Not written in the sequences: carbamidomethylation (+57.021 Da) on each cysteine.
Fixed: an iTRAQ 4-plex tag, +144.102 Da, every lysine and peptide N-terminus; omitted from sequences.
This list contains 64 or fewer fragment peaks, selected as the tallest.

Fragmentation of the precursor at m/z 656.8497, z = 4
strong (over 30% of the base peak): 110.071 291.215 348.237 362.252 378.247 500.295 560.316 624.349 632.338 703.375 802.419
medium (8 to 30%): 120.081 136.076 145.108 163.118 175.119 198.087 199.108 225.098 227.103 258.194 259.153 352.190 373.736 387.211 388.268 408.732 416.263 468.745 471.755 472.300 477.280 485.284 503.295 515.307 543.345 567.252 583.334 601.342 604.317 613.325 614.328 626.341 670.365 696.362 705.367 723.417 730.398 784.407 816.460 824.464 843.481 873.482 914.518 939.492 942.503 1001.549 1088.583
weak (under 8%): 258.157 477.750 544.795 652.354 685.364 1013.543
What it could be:
- LSASEALGSAALPSHSSAISQHSK (firm, 99%)
Modifications: only the fixed ones | Elemental formula: C106[13C]6H186N32[15N]2O38 | Explained intensity: 55% | Bond coverage: 17 of 23 | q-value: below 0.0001 | Protein match: Alpha-ketoglutarate dehydrogenase component 4 (Kgd4, Q9CQX8) | Measured neutral mass: 2623.370 Da | Residues whose order the peaks leave open: S2-A3, S9-L12, P13-S14, S20-Q21
Ions assigned: 110.071 = immonium H, 145.108 = intact tag, 225.098 = internal SH, 258.157 = y(3)^2, 258.194 = b(1), 291.215 = y(1), 378.247 = y(2), 388.268 = a(3), 416.263 = b(3), 485.284 = b(4)-H2O, 503.295 = b(4), 515.307 = y(3), 544.795 = y(9)^2, 567.252 = internal PSHSSA, 604.317 = y(10)-H2O^2, 613.325 = y(10)^2, 614.328 = b(5)-H2O, 626.341 = y(4)-NH3, 632.338 = b(5), 652.354 = prec-H2O^4, 685.364 = b(6)-H2O, 696.362 = y(12)-H2O^2, 703.375 = b(6), 705.367 = y(12)^2, 730.398 = y(5), 816.460 = b(7), 843.481 = y(6), 873.482 = b(8), 914.518 = y(7), 942.503 = b(9)-H2O, 1001.549 = y(8), 1013.543 = b(10)-H2O, 1088.583 = y(9)

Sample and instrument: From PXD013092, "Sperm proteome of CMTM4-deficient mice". Sampled organism(s): Mus musculus. Recorded for this sample: material: sperm; itraq mix: Cmtm4 knockout and wild type. Cleaved with trypsin. Instrument used: Q Exactive.